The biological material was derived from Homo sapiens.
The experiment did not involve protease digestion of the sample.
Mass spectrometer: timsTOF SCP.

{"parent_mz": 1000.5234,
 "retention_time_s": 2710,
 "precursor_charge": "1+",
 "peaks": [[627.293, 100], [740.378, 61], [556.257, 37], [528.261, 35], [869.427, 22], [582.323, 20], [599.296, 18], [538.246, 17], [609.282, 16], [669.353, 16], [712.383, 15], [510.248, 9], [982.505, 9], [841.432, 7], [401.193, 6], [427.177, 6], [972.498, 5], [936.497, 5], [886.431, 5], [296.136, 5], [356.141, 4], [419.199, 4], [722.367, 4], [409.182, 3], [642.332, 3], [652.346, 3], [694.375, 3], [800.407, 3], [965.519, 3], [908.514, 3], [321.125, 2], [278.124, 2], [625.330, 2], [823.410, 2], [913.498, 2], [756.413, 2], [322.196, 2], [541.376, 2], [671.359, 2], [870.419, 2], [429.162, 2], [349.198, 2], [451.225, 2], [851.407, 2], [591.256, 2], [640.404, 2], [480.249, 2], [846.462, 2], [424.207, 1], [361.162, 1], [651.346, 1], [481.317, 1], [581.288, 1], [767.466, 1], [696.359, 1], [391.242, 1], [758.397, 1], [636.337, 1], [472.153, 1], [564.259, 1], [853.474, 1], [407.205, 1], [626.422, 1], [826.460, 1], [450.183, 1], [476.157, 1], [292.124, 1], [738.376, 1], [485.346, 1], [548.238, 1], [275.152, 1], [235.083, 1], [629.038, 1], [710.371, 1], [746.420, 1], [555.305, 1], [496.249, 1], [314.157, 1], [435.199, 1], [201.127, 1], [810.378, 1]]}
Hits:
#1 SLMSHAIEL, probability 99%
Molecular formula: C43H73N11O14S; Monoisotopic mass: 999.5059 Da; Error: +10.2 ppm; Explained intensity: 80%; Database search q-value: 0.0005; Observed mass: 999.516 Da; Stretches of unproven order: none
Identified fragments:
201.127	b2
278.124	int. SHA-18
296.136	int. SHA
356.141	int. MSH
401.193	b4-18
419.199	b4
427.177	int. MSHA
528.261	a5
538.246	b5-18
556.257	b5
582.323	y5
599.296	a6
609.282	b6-18
627.293	b6
651.346	y6-18
669.353	y6
712.383	a7
722.367	b7-18
740.378	b7
800.407	y7
841.432	a8
851.407	b8-18
869.427	b8
870.419	b8 isotope
913.498	y8
982.505	prec-18